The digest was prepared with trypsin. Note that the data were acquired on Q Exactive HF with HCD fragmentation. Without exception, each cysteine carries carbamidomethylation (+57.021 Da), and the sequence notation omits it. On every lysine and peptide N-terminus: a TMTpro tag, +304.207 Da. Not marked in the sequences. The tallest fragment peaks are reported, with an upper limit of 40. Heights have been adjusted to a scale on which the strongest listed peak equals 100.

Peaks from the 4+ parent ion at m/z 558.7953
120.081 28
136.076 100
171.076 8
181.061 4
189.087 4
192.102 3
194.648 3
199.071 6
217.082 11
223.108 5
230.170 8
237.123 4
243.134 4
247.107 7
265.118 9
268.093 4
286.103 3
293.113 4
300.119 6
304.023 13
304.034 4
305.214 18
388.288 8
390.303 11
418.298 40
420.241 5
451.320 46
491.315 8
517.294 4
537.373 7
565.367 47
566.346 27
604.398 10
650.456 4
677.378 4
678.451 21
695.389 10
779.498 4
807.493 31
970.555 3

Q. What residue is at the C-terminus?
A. Lysine, K.

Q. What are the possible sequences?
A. LFLEYTDTSYEDK (confident)

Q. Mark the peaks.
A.
mz,ion
136.076,immonium Y
565.367,b2
451.320,y1
418.298,b1
807.493,b4
120.081,immonium F
566.346,y2
678.451,b3
305.214,whole tag
390.303,a1
217.082,int(TD)
695.389,y3
265.118,int(YT)
171.076,int(TS-H2O)
247.107,int(YT-H2O)
537.373,a2
199.071,int(TD-H2O)
650.456,a3
237.123,int(YT-CO)
293.113,int(EY)
189.087,int(TS)
243.134,int(LE)
677.378,y3-H2O
779.498,a4
970.555,b5

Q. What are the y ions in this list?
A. y1, y2 and y3.

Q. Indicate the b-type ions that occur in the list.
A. b1, b2, b3, b4 and b5.